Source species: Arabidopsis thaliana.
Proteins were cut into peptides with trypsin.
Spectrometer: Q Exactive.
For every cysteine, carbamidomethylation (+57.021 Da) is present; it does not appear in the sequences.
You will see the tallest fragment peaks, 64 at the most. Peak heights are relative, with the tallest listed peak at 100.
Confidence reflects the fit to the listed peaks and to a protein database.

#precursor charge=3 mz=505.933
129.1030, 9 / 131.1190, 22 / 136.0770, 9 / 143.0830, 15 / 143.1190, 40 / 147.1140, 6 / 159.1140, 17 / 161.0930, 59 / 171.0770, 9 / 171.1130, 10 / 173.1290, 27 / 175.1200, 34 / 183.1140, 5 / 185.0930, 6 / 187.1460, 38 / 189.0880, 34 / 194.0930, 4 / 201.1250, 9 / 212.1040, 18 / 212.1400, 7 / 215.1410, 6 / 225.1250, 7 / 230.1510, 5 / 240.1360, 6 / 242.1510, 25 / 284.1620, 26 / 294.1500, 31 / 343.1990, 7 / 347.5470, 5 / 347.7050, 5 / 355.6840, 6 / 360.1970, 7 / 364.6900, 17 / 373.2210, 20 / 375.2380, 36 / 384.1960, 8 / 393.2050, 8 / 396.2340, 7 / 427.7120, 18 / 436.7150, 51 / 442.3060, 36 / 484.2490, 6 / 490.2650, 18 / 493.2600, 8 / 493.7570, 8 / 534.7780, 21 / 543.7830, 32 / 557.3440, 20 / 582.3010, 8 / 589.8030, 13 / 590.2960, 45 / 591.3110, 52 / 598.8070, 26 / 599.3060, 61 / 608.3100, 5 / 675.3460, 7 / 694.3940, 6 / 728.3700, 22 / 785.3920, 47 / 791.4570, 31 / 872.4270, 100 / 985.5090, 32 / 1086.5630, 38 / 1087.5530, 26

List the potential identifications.
TSLQTLSGHTDTVR, confident, 99%

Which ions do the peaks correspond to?
161.0930 -> a2, 171.0770 -> b2-18, 173.1290 -> int SL-28, 175.1200 -> y1, 183.1140 -> int SL-18, 187.1460 -> int TL-28, 189.0880 -> b2, 201.1250 -> int SL, 215.1410 -> int TL, 242.1510 -> int LQ, 284.1620 -> b3-18, 343.1990 -> int LQT, 355.6840 -> y6-18(2+), 364.6900 -> y6(2+), 375.2380 -> y3, 384.1960 -> y7-18(2+), 393.2050 -> y7(2+), 427.7120 -> y8-18(2+), 436.7150 -> y8(2+), 484.2490 -> y9-18(2+), 490.2650 -> y4, 493.2600 -> y9(2+), 493.7570 -> y9(2+) 13C, 534.7780 -> y10-18(2+), 543.7830 -> y10(2+), 591.3110 -> y5, 598.8070 -> y11-18(2+), 599.3060 -> y11-17(2+), 728.3700 -> y6, 785.3920 -> y7, 872.4270 -> y8, 985.5090 -> y9, 1086.5630 -> y10

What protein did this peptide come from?
(thale cress) hypothetical protein (AT9943_LOCUS11431, A0A7G2EML3), residues 209 to 222 (shared; other genes: 2).

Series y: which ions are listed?
y1, y3, y4, y5, y6, y7, y8, y9 and y10.

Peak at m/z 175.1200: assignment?
m/z 175.1200 = y1; the last residue (R), charge 1+.

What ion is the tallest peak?
For m/z 872.4270, the assignment is y8: the last 8 residues (SGHTDTVR), charge 1+.